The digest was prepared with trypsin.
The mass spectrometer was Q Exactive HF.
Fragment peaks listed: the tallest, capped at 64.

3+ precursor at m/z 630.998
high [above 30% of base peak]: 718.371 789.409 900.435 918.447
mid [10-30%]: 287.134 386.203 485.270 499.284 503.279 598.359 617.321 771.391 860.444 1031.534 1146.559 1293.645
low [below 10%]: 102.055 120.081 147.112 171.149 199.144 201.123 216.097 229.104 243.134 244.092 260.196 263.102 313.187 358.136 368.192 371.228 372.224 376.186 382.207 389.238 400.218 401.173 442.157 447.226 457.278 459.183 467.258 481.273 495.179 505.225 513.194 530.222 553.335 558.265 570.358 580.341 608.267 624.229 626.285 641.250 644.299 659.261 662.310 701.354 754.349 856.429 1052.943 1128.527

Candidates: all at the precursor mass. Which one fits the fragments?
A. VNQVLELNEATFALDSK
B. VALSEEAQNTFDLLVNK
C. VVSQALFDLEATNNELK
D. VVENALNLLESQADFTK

Answer: C
Matched b and y ions by option: 1 for A, 2 for B, 14 for C and 2 for D.

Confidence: high
Peak assignments:
| m/z | ion |
|---|---|
| 147.11 | y1 |
| 260.20 | y2 |
| 389.24 | y3 |
| 503.28 | y4 |
| 617.32 | y5 |
| 718.37 | y6 |
| 789.41 | y7 |
| 918.45 | y8 |
| 1031.53 | y9 |
| 1146.56 | y10 |
| 199.14 | b2 |
| 485.27 | b5 |
| 598.36 | b6 |
| 860.44 | b8 |
| 371.23 | y3-H2O |
| 771.39 | y7-H2O |
| 386.20 | y7-H2O++ |
| 900.44 | y8-H2O |
| 467.26 | b5-H2O |
| 580.34 | b6-H2O |
| 171.15 | a2 |
| 457.28 | a5 |
| 570.36 | a6 |
| 216.10 | internal SQ |
| 243.13 | internal LE |
| 244.09 | internal NE |
| 263.10 | internal FD |
| 287.13 | internal SQA |
| 313.19 | internal QAL |
| 358.14 | internal NNE |
| 376.19 | internal LFD |
| 400.22 | internal SQAL |
| 447.23 | internal ALFD |
| 459.18 | internal TNNE |
| 505.23 | internal FDLE |
| 102.06 | immonium E |
| 120.08 | immonium F |